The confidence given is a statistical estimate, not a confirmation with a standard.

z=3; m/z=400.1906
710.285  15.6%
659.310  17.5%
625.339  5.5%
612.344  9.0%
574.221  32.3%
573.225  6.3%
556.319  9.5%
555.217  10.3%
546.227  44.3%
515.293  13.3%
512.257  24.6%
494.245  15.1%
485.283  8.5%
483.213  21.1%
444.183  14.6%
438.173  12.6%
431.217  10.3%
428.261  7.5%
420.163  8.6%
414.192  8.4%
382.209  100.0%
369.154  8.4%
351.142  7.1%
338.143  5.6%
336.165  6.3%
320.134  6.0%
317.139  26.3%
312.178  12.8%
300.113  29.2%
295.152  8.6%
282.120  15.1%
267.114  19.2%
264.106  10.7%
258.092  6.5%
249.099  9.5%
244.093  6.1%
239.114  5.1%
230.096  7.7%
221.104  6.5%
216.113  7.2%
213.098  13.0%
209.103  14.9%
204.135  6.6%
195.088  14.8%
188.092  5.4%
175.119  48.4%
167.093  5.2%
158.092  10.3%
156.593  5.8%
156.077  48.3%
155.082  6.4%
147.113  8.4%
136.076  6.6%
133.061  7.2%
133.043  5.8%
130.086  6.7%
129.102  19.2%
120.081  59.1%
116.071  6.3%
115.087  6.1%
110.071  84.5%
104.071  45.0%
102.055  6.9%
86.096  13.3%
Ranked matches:
1. C[+57.0215]RPC[+57.0215]LEAHR (0.99)
Calculated monoisotopic mass: 1197.5495 Da; Error: +0.4 ppm; Explained intensity: 36%; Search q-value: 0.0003; Protein's organism: Mus musculus; Residues the ladder does not order: C1-R2, E6-A7
Peaks accounted for: imm(H) at 110.071 | y1 at 175.119 | a4 at 546.227 | b4 at 574.221 | b2-NH3 at 300.113 | b2 at 317.139 | y4 at 512.257 | y4-H2O at 494.245 | imm(L/I) at 86.096 | y2 at 312.178 | y1-NH3 at 158.092 | y2-NH3 at 295.152 | b3 at 414.192 | imm(E) at 102.055 | y2^2+ at 156.593 | a1 at 133.043 | y5 at 625.339

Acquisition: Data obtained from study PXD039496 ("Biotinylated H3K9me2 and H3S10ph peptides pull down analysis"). organism=Mus musculus. Conditions of this sample: strain: EGFP-SSC cell line; material: spermatogonial stem cell lysate; time: 48 h differentiation co-culture; extract: biotin-streptavidin peptide pull-down, on-bead digest. The digesting enzyme was trypsin. The instrument in this experiment was Orbitrap Fusion Lumos. The software merged each recognised isotope cluster into one peak at charge 1.